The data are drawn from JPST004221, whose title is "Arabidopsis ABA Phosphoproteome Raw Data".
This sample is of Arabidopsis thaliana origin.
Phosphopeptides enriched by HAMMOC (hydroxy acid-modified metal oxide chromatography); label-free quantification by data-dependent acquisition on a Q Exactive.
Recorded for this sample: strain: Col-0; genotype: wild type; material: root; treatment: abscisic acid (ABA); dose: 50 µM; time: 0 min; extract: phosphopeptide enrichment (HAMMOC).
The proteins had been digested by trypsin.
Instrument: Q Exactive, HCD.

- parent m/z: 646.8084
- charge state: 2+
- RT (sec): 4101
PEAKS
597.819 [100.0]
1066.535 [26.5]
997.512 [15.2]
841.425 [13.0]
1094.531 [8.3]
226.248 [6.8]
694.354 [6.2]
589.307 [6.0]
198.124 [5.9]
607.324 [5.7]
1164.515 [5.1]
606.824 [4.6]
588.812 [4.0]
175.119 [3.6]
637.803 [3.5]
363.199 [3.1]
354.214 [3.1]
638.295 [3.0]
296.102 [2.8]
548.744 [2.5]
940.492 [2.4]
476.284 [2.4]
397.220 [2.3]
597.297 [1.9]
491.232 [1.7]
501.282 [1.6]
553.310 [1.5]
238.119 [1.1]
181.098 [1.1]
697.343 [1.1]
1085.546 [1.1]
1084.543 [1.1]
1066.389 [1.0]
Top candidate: KS(+79.97)GVFSMISTR
Chance of being right: 99%
Modified residues: phosphorylation on S2
Molecular formula: C52H90N15O19PS
Calculated monoisotopic mass: 1291.5996 Da
Explained intensity: 84%
Cleavages seen: 9 of 10
Neutral mass: 1291.602 Da
Annotation:
y1	175.12
b2-98	198.12
b2	296.10
b4-98	354.21
y3	363.20
y4	476.28
b5-98	501.28
y5-18	589.31
parent-98^2+	597.82
y5	607.32
parent-18^2+	637.80
parent-17^2+	638.30
y6	694.35
y7	841.43
y8	940.49
y9	997.51
y10-98	1066.54
y10	1164.52